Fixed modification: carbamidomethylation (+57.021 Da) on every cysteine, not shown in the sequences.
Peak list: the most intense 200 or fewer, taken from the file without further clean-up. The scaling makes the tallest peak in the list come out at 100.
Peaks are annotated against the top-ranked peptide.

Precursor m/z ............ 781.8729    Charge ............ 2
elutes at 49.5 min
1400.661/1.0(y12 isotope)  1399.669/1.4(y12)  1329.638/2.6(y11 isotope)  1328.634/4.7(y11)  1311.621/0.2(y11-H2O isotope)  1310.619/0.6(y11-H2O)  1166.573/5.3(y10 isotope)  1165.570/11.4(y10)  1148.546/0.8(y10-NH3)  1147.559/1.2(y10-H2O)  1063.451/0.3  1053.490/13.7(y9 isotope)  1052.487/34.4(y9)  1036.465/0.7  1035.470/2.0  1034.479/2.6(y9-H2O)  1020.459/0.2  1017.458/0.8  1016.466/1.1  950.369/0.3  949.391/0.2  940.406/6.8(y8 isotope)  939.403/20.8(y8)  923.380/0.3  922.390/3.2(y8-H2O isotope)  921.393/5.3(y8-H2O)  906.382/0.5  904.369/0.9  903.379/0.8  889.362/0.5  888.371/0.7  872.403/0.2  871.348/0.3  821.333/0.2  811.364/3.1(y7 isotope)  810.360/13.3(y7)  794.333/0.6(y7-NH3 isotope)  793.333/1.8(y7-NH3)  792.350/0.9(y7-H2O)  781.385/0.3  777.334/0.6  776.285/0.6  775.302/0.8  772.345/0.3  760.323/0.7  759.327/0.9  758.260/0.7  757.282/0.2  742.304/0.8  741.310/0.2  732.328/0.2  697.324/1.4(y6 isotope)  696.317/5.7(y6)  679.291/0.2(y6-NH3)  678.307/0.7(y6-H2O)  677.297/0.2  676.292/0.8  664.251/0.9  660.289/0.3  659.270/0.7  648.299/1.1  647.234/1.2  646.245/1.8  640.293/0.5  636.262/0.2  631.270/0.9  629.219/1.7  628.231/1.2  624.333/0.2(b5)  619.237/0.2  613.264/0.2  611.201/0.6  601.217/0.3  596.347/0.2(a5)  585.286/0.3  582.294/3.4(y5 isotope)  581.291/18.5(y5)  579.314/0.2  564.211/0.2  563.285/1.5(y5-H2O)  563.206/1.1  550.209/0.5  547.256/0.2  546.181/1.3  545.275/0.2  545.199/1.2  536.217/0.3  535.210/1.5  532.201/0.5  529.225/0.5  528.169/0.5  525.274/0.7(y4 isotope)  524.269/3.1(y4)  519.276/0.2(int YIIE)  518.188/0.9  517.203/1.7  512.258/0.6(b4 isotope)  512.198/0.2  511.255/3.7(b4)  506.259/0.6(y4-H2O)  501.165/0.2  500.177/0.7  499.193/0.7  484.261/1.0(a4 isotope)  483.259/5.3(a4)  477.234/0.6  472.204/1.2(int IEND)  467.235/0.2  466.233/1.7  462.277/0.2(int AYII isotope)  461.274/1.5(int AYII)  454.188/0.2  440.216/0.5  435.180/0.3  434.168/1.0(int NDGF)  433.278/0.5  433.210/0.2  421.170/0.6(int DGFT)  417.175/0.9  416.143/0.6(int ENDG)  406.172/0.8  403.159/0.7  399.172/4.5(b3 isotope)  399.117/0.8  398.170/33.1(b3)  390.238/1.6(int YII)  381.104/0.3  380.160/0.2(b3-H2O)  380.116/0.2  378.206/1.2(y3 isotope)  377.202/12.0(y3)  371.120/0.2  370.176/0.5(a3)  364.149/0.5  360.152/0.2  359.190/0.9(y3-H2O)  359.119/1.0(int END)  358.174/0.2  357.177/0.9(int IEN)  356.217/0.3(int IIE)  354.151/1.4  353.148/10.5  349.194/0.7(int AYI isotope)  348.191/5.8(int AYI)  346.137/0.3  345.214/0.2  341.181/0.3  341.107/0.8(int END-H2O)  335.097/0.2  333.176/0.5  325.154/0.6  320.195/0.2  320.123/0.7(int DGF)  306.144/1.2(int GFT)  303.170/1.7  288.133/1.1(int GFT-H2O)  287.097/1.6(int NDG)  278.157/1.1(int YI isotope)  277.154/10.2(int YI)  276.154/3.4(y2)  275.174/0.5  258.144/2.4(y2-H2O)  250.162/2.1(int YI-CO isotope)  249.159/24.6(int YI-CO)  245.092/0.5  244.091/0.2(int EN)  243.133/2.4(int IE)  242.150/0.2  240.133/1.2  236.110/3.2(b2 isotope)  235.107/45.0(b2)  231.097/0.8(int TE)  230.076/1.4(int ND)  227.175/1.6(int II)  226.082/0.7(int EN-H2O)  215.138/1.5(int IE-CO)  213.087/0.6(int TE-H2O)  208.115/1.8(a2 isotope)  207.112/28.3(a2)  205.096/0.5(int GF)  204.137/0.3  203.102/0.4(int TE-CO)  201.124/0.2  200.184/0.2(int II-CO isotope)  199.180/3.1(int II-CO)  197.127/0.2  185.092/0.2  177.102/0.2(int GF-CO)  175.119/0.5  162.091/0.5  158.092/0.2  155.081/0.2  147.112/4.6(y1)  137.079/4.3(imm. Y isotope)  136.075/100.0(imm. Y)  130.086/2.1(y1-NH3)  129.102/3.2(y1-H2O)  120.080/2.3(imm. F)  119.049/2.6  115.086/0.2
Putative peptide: YAYIIENDGFTEK
Match confidence: 0.99
Also possible: n/a
Modifications: none
Molecular formula: C72H103N15O24
Calculated mass: 1561.7300 Da
Share of listed intensity explained: 87%
Protein's organism: Phaeodactylum tricornutum
Observed mass: 1561.731 Da
Residues whose order the peaks leave open: none

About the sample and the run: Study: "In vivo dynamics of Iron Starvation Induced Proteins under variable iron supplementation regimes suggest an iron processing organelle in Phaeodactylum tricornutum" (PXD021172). The sample derives from Phaeodactylum tricornutum. Recorded for this sample: material: cells. enzyme=trypsin. Mass spectrometer: Q Exactive Plus.